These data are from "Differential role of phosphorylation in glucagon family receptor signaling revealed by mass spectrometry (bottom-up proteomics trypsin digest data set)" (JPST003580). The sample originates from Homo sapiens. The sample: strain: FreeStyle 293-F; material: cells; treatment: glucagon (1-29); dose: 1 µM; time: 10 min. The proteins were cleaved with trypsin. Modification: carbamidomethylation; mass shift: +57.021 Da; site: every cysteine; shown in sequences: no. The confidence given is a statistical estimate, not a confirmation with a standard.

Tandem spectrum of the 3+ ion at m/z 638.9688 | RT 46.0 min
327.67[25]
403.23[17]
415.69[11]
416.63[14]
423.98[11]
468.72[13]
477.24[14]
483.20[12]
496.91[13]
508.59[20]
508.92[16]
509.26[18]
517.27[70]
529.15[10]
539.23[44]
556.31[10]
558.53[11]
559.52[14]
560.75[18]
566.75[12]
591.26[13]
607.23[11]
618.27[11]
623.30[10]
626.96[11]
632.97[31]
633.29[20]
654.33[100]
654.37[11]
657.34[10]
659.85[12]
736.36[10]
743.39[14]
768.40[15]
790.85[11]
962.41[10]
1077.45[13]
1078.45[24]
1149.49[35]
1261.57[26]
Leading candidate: FEDVRDAEDALHNLDR
Certainty: high
PTMs: none
Calculated mass: 1913.8868 Da
Error: -1.1 ppm
Bonds covered: 6 of 15
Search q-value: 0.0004
Protein: Serine/arginine-rich splicing factor 10 (SRSF10, O75494)
Measured neutral mass: 1913.885 Da
Order not shown by the fragments: F1-D3, V4-E8, A10-L11, L14-R16
Assignments:
327.67[25] y5 2+
403.23[17] y3
415.69[11] unassigned
416.63[14] unassigned
423.98[11] unassigned
468.72[13] y8-NH3 2+
477.24[14] y8 2+
483.20[12] unassigned
496.91[13] unassigned
508.59[20] y13 3+
508.92[16] unassigned
509.26[18] unassigned
517.27[70] y4
529.15[10] unassigned
539.23[44] b9 2+
556.31[10] unassigned
558.53[11] unassigned
559.52[14] unassigned
560.75[18] unassigned
566.75[12] unassigned
591.26[13] unassigned
607.23[11] unassigned
618.27[11] unassigned
623.30[10] unassigned
626.96[11] unassigned
632.97[31] precursor-H2O 3+
633.29[20] precursor-NH3 3+
654.33[100] y5
654.37[11] unassigned
657.34[10] unassigned
659.85[12] unassigned
736.36[10] unassigned
743.39[14] unassigned
768.40[15] unassigned
790.85[11] unassigned
962.41[10] b8
1077.45[13] b9
1078.45[24] unassigned
1149.49[35] unassigned
1261.57[26] b11